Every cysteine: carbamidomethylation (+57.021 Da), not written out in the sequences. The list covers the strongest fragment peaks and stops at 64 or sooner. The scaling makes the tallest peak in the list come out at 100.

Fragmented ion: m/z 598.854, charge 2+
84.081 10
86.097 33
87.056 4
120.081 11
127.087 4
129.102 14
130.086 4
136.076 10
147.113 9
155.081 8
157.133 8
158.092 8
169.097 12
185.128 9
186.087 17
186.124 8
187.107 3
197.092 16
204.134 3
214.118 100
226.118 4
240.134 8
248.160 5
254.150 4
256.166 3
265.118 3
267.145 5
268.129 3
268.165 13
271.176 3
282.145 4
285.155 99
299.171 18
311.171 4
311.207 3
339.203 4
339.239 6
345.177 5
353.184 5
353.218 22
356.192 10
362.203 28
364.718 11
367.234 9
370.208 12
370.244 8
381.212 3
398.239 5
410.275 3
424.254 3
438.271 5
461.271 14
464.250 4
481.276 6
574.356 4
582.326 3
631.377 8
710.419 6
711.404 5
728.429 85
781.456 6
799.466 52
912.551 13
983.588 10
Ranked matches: {"VNAIAPGLVNTK": 0.99}
Calculated mass: 1195.6925 Da
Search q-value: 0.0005
Species: Coprothermobacter proteolyticus
Observed mass: 1195.693 Da
Peaks accounted for:
- 214.118: b2
- 285.155: b3
- 728.429: y7
- 799.466: y8
- 86.097: imm(L/I)
- 362.203: y3
- 353.218: int(AIAP)
- 299.171: int(NAI)
- 186.087: int(NA)
- 197.092: b2-NH3
- 129.102: y1-H2O
- 461.271: y4
- 912.551: y9
- 268.165: int(PGL)
- 370.208: int(NAIA)
- 169.097: int(AP)
- 364.718: y7 2+
- 983.588: y10
- 84.081: imm(K-NH3)
- 185.128: int(AI)
- 367.234: int(PGLV)
- 147.113: y1
- 158.092: int(NA-CO)
- 157.133: int(AI-CO)
- 370.244: a4
- 155.081: int(PG)
- 186.124: a2
- 631.377: y6
- 710.419: y7-H2O
- 781.456: y8-H2O
- 481.276: int(PGLVN)
- 711.404: y7-NH3
- 398.239: b4
- 345.177: y3-NH3
- 267.145: b3-H2O
- 248.160: y2
- 574.356: y5
- 130.086: y1-NH3
- 226.118: int(APG)
- 339.203: int(IAPG)
- 87.056: imm(N)
- 127.087: int(PG-CO)
- 256.166: int(AIA)
- 381.212: b4-NH3
- 268.129: b3-NH3
- 582.326: int(PGLVNT)

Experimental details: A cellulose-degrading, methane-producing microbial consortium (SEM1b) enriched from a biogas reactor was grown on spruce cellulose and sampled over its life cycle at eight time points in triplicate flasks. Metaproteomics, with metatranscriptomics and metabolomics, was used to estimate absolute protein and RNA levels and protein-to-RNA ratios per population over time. Sample details: organism: SEM1b microbial consortium (Ruminiclostridium thermocellum, Coprothermobacter proteolyticus, Methanothermobacter thermautotrophicus and others); material: cells from culture; medium: spruce cellulose medium; time: 13 h. The digestion used trypsin. MS/MS on Q Exactive, fragmentation by HCD.